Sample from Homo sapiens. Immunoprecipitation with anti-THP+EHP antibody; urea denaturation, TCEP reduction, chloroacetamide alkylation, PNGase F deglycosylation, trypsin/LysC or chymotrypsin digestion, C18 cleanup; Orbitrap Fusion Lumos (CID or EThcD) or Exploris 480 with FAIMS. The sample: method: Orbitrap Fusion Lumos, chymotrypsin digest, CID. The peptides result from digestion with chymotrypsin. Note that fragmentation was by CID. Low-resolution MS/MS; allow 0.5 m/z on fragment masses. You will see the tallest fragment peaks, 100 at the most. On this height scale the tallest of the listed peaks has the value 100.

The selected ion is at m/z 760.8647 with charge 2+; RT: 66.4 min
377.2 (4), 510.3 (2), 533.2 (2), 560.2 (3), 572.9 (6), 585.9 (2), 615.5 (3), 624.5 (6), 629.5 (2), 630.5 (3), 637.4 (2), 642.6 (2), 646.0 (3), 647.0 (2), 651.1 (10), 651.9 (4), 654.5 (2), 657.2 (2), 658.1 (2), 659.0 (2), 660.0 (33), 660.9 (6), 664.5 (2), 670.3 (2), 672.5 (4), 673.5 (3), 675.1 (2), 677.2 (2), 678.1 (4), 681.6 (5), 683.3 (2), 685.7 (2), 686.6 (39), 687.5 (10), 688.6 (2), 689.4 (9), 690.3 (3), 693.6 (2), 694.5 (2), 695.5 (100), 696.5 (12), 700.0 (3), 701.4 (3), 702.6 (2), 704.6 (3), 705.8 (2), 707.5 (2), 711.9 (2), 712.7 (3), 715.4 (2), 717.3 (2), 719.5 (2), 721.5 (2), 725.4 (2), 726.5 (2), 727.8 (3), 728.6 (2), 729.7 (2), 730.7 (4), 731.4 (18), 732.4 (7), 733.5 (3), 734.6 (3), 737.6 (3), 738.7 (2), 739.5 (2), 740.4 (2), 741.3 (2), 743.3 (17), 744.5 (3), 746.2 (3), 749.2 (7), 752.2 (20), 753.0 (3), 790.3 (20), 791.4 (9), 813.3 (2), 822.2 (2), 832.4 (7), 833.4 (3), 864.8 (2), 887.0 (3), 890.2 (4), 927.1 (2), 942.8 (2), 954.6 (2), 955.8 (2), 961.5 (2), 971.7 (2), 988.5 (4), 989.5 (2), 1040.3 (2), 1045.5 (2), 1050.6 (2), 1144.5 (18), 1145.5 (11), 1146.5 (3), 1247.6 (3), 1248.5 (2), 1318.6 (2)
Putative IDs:
1) RNTGMETPTGVCAAL: 99%
Modified residues: none
Molecular formula: C61H105N19O22S2
Intensity explained: 57%
Taxon: Homo sapiens
Measured neutral mass: 1519.715 Da
Order taken from the database: R1-M5, P8-T9, G10-V11
Fragment annotation:
y4 377.2
y8 731.4
y9 832.4
b5 560.2
b6 689.4
b7 790.3
b9 988.5
b11 1144.5
b12 1247.6
b13 1318.6
b13^2 660.0
b14^2 695.5
b14-18^2 686.6
precursor-18^2 752.2
b6 isotope 690.3
y8 isotope 732.4
b7 isotope 791.4
y9 isotope 833.4
b9 isotope 989.5
b11 isotope 1145.5
b12 isotope 1248.5